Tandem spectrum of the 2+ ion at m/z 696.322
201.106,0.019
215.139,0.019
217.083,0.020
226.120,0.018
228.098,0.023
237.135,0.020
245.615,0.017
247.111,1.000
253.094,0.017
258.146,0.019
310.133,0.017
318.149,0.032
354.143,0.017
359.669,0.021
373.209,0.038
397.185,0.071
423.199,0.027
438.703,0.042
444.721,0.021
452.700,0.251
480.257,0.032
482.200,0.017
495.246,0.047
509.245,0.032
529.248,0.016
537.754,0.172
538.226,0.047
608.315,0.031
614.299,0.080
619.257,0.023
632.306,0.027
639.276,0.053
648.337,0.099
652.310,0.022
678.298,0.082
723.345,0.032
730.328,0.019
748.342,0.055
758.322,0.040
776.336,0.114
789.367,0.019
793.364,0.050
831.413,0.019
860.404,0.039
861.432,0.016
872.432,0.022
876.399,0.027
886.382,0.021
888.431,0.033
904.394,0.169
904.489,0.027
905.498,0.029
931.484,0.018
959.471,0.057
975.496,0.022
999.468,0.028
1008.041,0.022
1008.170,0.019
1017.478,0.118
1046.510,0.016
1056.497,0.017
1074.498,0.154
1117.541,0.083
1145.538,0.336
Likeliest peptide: ADVHDTHQIGAPM
Probability correct: 0.99
Mods: none
Chemical formula: C58H90N18O20S
From protein: Pyruvate carboxylase 2 (PYC2, P32327)
Protein positions: 1096-1108
Protein's organism: Saccharomyces cerevisiae
Measured neutral mass: 1390.629 Da
Stretches of unproven order: A1-H4, P12-M13
Assignments: [(217.083, "internal-DT"), (226.120, "internal-GAP"), (237.135, "internal-VH"), (247.111, "y2"), (253.094, "internal-HD"), (258.146, "a3"), (318.149, "y3"), (354.143, "internal-HDT"), (423.199, "b4"), (452.700, "b8++"), (480.257, "internal-THQI"), (482.200, "internal-DTHQ"), (509.245, "b9++"), (537.754, "b10++"), (538.226, "b5"), (639.276, "b6"), (748.342, "a7"), (758.322, "b7-H2O"), (776.336, "b7"), (876.399, "a8"), (886.382, "b8-H2O"), (904.394, "b8"), (999.468, "b9-H2O"), (1017.478, "b9"), (1046.510, "a10"), (1056.497, "b10-H2O"), (1074.498, "b10"), (1117.541, "a11"), (1145.538, "b11")]

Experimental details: Derived from Saccharomyces cerevisiae. Conditions of this sample: material: affinity pull-down eluate. Digested with trypsin. Acquired on Orbitrap Fusion Lumos. Fragments with a clear isotope pattern were recalculated as singly charged ions.